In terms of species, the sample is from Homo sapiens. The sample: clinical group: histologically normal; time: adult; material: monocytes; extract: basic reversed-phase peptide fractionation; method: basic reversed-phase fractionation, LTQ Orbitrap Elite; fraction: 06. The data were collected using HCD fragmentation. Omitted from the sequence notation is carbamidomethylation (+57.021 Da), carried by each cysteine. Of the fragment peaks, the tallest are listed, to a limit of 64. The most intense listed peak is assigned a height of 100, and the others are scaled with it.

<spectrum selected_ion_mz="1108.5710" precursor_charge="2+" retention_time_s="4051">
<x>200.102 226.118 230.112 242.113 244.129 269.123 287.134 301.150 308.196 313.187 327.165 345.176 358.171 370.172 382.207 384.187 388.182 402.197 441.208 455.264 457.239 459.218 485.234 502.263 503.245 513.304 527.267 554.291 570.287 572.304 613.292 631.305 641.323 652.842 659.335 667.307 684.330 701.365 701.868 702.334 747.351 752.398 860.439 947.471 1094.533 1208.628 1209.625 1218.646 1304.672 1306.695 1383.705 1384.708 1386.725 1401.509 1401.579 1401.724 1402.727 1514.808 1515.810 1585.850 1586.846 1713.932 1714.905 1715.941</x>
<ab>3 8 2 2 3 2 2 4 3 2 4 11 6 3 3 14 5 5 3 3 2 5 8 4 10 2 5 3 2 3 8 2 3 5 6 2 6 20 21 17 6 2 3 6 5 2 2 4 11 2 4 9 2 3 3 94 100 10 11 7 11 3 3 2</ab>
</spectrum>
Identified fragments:
527.267 y4
747.351 y6 +GY
860.439 y7 +L
947.471 y8 +S
1094.533 y9 +F
1304.672 y11 +PL
652.842 y11++
1401.724 y12 +P
701.365 y12++
1514.808 y13 +L
1585.850 y14 +A
244.129 b2 +[+43.0058]-SL
345.176 b3 +T
402.197 b4 +G
503.245 b5 +T
631.305 b6 +Q
702.334 b7 +A
1383.705 y12-H2O
1384.708 y12-NH3
226.118 b2-H2O
327.165 b3-H2O
384.187 b4-H2O
485.234 b5-H2O
613.292 b6-H2O
684.330 b7-H2O
200.102 internal QA
230.112 internal TQ
269.123 internal GTQ-H2O
287.134 internal GTQ
301.150 internal TQA
308.196 internal LPP
313.187 internal QAL
358.171 internal GTQA
388.182 internal TGTQ
455.264 internal PPLF
701.868 y12++ M+1
1402.727 y12 M+1
1515.810 y13 M+1
1586.846 y14 M+1
Best candidate: [+43.0058]-SLTGTQALPPLFSLGYHQSR (very likely)
Modified residues: carbamylation on the N-terminus
Calculated monoisotopic mass: 2215.1386 Da
Source protein: Neutral alpha-glucosidase AB (GANAB, Q14697)
Position in protein: 381-400
Organism: Homo sapiens
Order taken from the database: S1-L2, P10-L11, G15-Y16, H17-R20